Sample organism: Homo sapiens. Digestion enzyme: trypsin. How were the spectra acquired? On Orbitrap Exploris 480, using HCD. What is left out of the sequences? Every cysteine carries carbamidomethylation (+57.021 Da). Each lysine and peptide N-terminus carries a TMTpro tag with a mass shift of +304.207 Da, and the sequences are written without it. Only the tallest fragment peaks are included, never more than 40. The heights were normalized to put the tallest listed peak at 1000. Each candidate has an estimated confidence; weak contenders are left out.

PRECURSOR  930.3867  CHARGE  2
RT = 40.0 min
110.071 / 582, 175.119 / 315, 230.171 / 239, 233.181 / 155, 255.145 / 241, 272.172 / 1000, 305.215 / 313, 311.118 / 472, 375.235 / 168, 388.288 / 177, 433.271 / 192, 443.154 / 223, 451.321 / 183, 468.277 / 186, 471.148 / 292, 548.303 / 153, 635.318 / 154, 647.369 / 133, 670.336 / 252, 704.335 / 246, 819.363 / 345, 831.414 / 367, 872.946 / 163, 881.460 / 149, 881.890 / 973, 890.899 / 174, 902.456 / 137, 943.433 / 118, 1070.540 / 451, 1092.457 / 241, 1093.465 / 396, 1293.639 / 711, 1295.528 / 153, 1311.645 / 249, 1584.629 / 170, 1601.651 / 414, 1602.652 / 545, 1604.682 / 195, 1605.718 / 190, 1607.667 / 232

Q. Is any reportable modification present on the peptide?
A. Yes. What should be reported: phosphorylation on S8.

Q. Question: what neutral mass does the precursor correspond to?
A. 1858.759 Da, where the mass equals 2 times (m/z − 1.00728).

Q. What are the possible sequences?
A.
- YSDASDDS(+79.97)FSEPR, probability 95%

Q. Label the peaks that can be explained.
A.
272.172,y2
819.363,y7-H3PO4
175.119,y1
305.215,intact tag
670.336,b3
704.335,y6-H3PO4
255.145,y2-NH3
1092.457,y10-H3PO4
468.277,b1
635.318,y5
943.433,b6

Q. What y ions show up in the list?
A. y1, y2 and y5.